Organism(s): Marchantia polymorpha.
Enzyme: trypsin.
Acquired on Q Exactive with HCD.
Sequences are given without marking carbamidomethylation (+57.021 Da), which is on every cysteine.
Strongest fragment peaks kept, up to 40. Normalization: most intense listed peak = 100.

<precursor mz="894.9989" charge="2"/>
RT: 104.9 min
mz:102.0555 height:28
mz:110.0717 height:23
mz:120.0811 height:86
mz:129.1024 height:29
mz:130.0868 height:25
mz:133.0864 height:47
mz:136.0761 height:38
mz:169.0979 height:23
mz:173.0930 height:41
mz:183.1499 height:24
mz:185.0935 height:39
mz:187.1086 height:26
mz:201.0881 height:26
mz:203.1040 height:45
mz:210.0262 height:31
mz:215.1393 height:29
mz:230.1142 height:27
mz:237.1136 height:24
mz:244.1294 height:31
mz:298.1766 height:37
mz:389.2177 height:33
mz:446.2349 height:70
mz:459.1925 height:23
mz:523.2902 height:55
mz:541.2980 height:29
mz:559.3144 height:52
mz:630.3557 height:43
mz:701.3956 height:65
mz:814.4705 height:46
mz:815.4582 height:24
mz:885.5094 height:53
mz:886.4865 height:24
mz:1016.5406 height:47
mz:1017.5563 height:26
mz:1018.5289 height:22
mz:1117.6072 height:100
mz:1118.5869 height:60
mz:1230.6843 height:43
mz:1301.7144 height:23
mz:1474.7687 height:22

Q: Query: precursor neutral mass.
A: Subtract 1.00728 from the m/z and multiply the result by 2: 1787.983 Da.

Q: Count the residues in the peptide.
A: 20 amino acid residues.

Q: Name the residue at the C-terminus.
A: Lysine, i.e. K.

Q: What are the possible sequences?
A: TTLTAALTMALAAIGGGAGK
Probability: 99%

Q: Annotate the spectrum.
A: 129.1024 y1-H2O | 130.0868 y1-NH3 | 173.0930 TA internal | 185.0935 b2-H2O | 187.1086 y2-NH3 | 203.1040 b2 | 215.1393 TL internal | 244.1294 TAA internal | 298.1766 b3-H2O | 389.2177 y5 | 446.2349 y6 | 541.2980 b6-H2O | 559.3144 b6 | 630.3557 y8 | 701.3956 y9 | 814.4705 y10 | 885.5094 y11 | 886.4865 prec-NH3(2+) | 1016.5406 y12 | 1117.6072 y13 | 1230.6843 b13 | 1301.7144 y15

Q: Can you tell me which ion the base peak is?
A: The peak at m/z 1117.6072 is the ion y13, which here means the last 13 residues (TMALAAIGGGAGK), charge 1+.